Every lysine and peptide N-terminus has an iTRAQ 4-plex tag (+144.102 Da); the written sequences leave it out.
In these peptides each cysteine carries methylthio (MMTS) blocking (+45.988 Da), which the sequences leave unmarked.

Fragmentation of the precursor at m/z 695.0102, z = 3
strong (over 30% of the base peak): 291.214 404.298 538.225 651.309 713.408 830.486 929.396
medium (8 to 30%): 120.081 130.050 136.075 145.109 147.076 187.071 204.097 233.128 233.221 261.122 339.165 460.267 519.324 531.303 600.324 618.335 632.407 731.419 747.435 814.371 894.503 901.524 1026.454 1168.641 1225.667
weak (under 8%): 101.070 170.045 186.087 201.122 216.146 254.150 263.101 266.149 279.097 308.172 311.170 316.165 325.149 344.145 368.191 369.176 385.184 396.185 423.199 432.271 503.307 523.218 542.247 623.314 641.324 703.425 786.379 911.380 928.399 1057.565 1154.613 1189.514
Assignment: YDDLYDPYFDLDIK
Match probability: 99%
Runners-up: none found
PTMs: only the fixed ones; Calculated monoisotopic mass: 2082.0077 Da; Precursor error: +0.5 ppm; Bonds covered: 13 of 13; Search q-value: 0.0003; Order not fixed by the main ion series: none
Peak annotations: F immonium 120.081, Y immonium 136.075, cleaved tag 145.109, internal-PY-CO 233.128, internal-PY 261.122, internal-FD 263.101, internal-YD 279.097, y1+ 291.214, b1+ 308.172, internal-DDL 344.145, y2+ 404.298, b2+ 423.199, y3+ 519.324, internal-DPYF 523.218, b3+ 538.225, a4+ 623.314, y4+ 632.407, b4+ 651.309, y5+ 747.435, a5+ 786.379, b5+ 814.371, y6+ 894.503, b6-H2O+ 911.380, b6+ 929.396, b7+ 1026.454, y7+ 1057.565, y8+ 1154.613, b8+ 1189.514
Another precursor seems to contribute: APFASIVADIGGQ (2+, m/z 695.38): y1+ 147.076, y2+ 204.097, b3+ 460.267, b4+ 531.303, b5+ 618.335, b6+ 731.419, b7+ 830.486, b8+ 901.524

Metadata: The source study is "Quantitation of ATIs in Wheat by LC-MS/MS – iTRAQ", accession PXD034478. Species listed for the study: Triticum aestivum and Triticum turgidum subsp. durum. Experimental condition: material: wholemeal flour (grain); extract: total extractable protein (50% 1-propanol, Tris-HCl, DTT), tryptic peptides; itraq mix: control cultivar (114, 116) and ATI-silenced line (115, 117). The proteins were cleaved with trypsin. Recorded on Q Exactive HF.